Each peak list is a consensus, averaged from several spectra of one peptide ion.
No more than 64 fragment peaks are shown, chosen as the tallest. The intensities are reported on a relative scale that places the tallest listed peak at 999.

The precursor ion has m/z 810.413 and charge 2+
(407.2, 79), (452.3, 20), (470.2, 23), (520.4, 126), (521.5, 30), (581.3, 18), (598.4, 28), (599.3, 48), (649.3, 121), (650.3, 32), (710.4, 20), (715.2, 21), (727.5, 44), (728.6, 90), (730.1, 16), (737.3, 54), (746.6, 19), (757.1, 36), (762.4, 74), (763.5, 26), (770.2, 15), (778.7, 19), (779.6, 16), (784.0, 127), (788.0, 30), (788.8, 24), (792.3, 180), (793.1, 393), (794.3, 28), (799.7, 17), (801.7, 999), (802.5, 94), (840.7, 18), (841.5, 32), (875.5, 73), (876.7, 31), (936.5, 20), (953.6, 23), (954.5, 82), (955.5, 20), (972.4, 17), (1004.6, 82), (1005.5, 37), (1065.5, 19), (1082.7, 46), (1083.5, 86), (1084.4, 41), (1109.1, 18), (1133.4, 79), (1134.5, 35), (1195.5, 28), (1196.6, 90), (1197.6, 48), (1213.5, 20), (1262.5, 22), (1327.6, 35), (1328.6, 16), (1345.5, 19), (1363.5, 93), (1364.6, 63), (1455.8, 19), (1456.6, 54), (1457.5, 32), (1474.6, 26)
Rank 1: QKTEEELLEIMEK (high, 99%)
Modifications: none
Calculated mass: 1618.8124 Da
Share of listed intensity explained: 61%
Backbone bonds with an ion: 7 of 12
Taxon: Rattus norvegicus
Order not fixed by the main ion series: Q1-K2, T3-E5, M11-K13
Assignments:
(407.2, 79) = y3, (452.3, 20) = ?, (470.2, 23) = b4-NH3, (520.4, 126) = y4, (521.5, 30) = y4 iso1, (581.3, 18) = ?, (598.4, 28) = ?, (599.3, 48) = b5-NH3, (649.3, 121) = y5, (650.3, 32) = y5 iso1, (710.4, 20) = ?, (715.2, 21) = ?, (727.5, 44) = ?, (728.6, 90) = b12-H2O(2+), (730.1, 16) = ?, (737.3, 54) = ?, (746.6, 19) = ?, (757.1, 36) = ?, (762.4, 74) = y6, (763.5, 26) = y6 iso1, (770.2, 15) = ?, (778.7, 19) = ?, (779.6, 16) = ?, (784.0, 127) = ?, (788.0, 30) = ?, (788.8, 24) = ?, (792.3, 180) = ?, (793.1, 393) = ?, (794.3, 28) = ?, (799.7, 17) = ?, (801.7, 999) = precursor-H2O(2+), (802.5, 94) = ?, (840.7, 18) = ?, (841.5, 32) = b7-NH3, (875.5, 73) = y7, (876.7, 31) = ?, (936.5, 20) = ?, (953.6, 23) = b8-H2O, (954.5, 82) = b8-NH3, (955.5, 20) = b8-NH3 iso1, (972.4, 17) = ?, (1004.6, 82) = y8, (1005.5, 37) = y8 iso1, (1065.5, 19) = ?, (1082.7, 46) = ?, (1083.5, 86) = b9-NH3, (1084.4, 41) = b9-NH3 iso1, (1109.1, 18) = ?, (1133.4, 79) = ?, (1134.5, 35) = ?, (1195.5, 28) = ?, (1196.6, 90) = b10-NH3, (1197.6, 48) = b10-NH3 iso1, (1213.5, 20) = b10, (1262.5, 22) = ?, (1327.6, 35) = b11-NH3, (1328.6, 16) = b11-NH3 iso1, (1345.5, 19) = ?, (1363.5, 93) = y11, (1364.6, 63) = y11 iso1, (1455.8, 19) = ?, (1456.6, 54) = b12-NH3, (1457.5, 32) = b12-NH3 iso1, (1474.6, 26) = ?

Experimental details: Sampled organism(s): Rattus norvegicus. Fragmented by CID. Fragment tolerance: 0.5 m/z.